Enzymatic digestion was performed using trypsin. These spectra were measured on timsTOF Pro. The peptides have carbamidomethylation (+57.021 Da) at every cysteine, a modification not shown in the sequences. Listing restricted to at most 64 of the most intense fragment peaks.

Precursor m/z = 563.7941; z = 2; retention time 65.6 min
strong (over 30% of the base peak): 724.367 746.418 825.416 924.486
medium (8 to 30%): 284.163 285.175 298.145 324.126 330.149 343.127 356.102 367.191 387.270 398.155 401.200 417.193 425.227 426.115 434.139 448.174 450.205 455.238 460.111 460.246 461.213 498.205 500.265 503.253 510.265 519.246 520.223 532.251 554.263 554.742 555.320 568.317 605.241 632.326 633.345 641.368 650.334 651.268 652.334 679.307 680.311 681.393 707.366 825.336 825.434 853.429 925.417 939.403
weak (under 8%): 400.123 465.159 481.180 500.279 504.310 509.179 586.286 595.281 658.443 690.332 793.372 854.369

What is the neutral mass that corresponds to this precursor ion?
The m/z less the proton mass (1.00728), all multiplied by 2, is 1125.574 Da.

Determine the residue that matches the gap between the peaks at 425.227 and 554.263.
Subtraction gives 129.036, which matches the residue mass of glutamate (E) (129.043).

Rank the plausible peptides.
TTVTGIEMFK (prob. 99%)

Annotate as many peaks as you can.
| m/z | ion |
|---|---|
| 425.227 | y3 |
| 554.263 | y4 |
| 724.367 | y6 |
| 825.416 | y7 |
| 924.486 | y8 |
| 460.246 | b5 |
| 284.163 | b3-H2O |
| 555.320 | b6-H2O |
| 401.200 | internal TGIE |

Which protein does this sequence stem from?
Elongation factor Tu, mitochondrial (tuf1, Q9Y700), residues 296 to 305.

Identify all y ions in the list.
y3, y4, y6, y7 and y8.